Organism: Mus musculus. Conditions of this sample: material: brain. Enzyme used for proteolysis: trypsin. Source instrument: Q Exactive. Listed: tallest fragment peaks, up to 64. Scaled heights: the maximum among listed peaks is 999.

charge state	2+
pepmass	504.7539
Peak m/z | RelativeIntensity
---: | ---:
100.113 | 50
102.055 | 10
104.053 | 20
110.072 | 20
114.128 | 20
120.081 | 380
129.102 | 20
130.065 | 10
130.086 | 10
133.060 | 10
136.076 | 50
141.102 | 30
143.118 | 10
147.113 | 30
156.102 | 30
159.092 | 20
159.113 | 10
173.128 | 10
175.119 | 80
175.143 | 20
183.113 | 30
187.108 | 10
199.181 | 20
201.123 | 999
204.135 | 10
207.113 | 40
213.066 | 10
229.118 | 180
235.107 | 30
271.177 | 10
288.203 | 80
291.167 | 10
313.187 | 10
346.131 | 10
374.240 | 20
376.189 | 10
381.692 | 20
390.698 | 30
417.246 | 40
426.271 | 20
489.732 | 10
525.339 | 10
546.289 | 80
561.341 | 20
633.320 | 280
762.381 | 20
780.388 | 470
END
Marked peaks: 102.055 = immonium E | 120.081 = immonium F | 175.119 = y1 | 201.123 = a2 | 207.113 = internal FS-CO | 229.118 = b2 | 235.107 = internal FS | 271.177 = y2-NH3 | 288.203 = y2 | 376.189 = b3 | 381.692 = y6-H2O^2+ | 390.698 = y6^2+ | 417.246 = y3 | 546.289 = y4 | 633.320 = y5 | 762.381 = y6-H2O | 780.388 = y6
First choice: DIFSEEIR, 0.99
PTMs: none
Calculated mass: 1007.4924 Da
Precursor error: +0.9 ppm
Explained intensity: 83%
Cleavages seen: 6 of 7
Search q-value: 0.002
Observed mass: 1007.493 Da
Cleavage: one end was not made by the enzyme
Order not shown by the fragments: D1-I2